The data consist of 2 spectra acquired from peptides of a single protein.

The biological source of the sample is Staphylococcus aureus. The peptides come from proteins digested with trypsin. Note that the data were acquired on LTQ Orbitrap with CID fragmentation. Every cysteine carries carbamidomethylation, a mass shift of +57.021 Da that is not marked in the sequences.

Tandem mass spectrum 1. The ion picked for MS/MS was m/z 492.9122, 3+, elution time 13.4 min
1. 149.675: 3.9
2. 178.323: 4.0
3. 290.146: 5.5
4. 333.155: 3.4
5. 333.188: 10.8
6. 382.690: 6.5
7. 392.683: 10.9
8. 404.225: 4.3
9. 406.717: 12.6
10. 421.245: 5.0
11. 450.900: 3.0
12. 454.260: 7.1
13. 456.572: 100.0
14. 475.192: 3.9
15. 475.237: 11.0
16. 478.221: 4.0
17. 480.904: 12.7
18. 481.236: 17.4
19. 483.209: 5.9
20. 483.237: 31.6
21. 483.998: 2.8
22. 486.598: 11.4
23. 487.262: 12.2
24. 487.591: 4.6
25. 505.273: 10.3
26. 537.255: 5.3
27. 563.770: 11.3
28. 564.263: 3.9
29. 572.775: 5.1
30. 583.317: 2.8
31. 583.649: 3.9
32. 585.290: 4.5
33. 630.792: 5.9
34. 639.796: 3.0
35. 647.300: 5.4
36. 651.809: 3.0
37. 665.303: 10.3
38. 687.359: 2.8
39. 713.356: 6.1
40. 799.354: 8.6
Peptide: VVNNTGQVCTAGTR (confidence 0.99)
Fragment annotation:
y5-H2O 487.262
y3 333.188
y6 665.303
y5 505.273
y7^2 382.690
b7 713.356
y12-H2O^2 630.792
y4 404.225
y6^2 333.155
y12^2 639.796

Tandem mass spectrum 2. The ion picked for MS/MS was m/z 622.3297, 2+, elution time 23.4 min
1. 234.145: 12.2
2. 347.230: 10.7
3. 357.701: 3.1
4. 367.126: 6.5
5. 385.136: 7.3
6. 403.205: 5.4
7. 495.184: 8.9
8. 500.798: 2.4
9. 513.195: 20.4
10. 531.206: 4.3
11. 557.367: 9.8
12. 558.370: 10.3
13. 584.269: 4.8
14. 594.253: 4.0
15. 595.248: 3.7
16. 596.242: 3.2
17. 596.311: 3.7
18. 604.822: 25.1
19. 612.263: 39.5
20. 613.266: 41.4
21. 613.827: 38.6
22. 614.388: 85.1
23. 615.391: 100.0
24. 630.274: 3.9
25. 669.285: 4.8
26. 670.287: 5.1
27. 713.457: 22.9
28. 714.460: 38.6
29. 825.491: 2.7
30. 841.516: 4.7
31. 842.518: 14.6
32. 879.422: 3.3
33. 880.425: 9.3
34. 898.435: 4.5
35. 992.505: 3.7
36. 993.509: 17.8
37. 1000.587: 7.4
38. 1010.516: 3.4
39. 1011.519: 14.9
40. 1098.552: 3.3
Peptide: EDGTQVGPIISK (confidence 0.99)
Fragment annotation:
y6 614.388
b6-H2O 612.263
y7 713.457
b5-H2O 513.195
y2 234.145
y3 347.230
y5 557.367
b4-H2O 385.136
b7-H2O 669.285
y8 841.516
b5 531.206
b6 630.274
b10-H2O 992.505
b10 1010.516
b9-H2O 879.422

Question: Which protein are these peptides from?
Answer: Putative aldehyde dehydrogenase (SAV2122, Q99SD6).

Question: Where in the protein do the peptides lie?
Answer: VVNNTGQVCTAGTR (271-284), EDGTQVGPIISK (313-324).

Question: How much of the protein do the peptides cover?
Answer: Sequence coverage: 26/475 residues, 5%.